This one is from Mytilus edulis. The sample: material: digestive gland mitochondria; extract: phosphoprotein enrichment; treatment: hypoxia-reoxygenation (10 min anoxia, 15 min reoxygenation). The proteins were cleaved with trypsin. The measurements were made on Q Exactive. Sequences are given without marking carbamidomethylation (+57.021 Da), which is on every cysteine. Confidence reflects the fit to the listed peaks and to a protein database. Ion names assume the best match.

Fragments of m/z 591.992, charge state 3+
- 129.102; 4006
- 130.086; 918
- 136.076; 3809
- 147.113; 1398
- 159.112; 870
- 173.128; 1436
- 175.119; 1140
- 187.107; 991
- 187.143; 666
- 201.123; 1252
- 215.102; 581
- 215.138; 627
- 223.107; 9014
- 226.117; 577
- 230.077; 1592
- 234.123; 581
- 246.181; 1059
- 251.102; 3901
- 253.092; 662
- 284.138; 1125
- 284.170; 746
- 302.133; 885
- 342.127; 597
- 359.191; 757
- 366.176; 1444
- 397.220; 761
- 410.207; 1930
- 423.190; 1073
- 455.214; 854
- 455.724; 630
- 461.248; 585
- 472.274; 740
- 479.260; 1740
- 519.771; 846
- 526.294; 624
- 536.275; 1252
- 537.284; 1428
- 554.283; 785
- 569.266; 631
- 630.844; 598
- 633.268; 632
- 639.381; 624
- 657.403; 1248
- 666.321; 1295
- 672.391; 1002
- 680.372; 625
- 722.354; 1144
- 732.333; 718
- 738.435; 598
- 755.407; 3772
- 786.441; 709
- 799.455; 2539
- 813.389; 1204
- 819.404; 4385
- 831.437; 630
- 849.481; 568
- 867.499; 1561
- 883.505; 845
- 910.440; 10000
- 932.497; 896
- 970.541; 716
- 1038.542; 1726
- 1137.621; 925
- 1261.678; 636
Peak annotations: y1-H2O 129.10; y7 799.46; b9-H2O++ 479.26; y3++ 173.13; y1 147.11; b2 201.12; y2 246.18; y1-NH3 130.09; y12++ 680.37; y11++ 630.84
Peptide matches:
1) LSVDVGEFKPDEIVVK - 0.90
Mods: none; Formula: C81H132N18O26; Intensity explained: 17%; Cleavages seen: 7 of 15; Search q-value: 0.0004; Protein match: SHSP domain-containing protein (MEDL_23235, A0A8S3RLT0); Species: Mytilus edulis; Precursor neutral mass: 1772.954 Da; Order not fixed by the main ion series: L1-S2, V3-D4, G6-K9, P10-I13